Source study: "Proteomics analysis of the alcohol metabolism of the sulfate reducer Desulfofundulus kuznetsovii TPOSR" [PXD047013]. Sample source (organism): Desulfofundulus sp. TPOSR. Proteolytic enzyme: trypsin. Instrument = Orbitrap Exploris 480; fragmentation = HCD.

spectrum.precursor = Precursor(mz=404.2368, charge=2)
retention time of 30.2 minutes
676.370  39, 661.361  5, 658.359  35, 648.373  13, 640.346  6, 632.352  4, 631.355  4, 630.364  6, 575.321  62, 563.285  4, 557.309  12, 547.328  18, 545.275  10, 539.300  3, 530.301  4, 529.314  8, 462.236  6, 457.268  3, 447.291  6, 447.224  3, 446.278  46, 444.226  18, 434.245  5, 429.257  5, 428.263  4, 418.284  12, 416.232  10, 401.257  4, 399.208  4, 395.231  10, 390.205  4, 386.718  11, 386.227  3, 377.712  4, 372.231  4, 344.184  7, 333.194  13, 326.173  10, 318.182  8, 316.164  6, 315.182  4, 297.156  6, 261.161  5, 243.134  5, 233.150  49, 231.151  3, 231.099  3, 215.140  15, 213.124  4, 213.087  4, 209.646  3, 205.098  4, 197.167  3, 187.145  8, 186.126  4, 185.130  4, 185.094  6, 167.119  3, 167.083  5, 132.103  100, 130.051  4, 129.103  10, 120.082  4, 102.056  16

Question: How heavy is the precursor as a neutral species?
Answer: It comes to 806.459 Da, via (m/z − 1.00728) × 2.

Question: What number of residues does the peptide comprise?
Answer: Number of residues: 7.

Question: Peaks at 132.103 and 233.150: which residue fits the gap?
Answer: The gap is 101.047, which matches threonine (T), residue mass 101.048.

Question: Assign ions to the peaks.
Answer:
132.10 → y1+
233.15 → y2+
186.13 → b2+
333.19 → b3+
446.28 → b4+
575.32 → b5+
676.37 → b6+
215.14 → y2-H2O+
344.18 → y3-H2O+
457.27 → y4-H2O+
661.36 → y6-H2O+
315.18 → b3-H2O+
316.16 → b3-NH3+
428.26 → b4-H2O+
557.31 → b5-H2O+
658.36 → b6-H2O+
418.28 → a4+
547.33 → a5+
648.37 → a6+
395.23 → precursor-H2O++
205.10 → int GF
213.09 → int ET-H2O
231.10 → int ET
243.13 → int LE
261.16 → int FL
318.18 → int GFL
390.21 → int FLE
447.22 → int GFLE
102.06 → immonium E
120.08 → immonium F

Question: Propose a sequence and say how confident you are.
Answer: KGFLETL
Confidence: high

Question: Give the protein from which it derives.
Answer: ABC transporter substrate-binding protein (GFC01_14475, A0A6N7ITR2, Desulfofundulus thermobenzoicus), residues 56 to 62 (other genes whose proteins hold it: 2).

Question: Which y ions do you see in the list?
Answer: y1 and y2.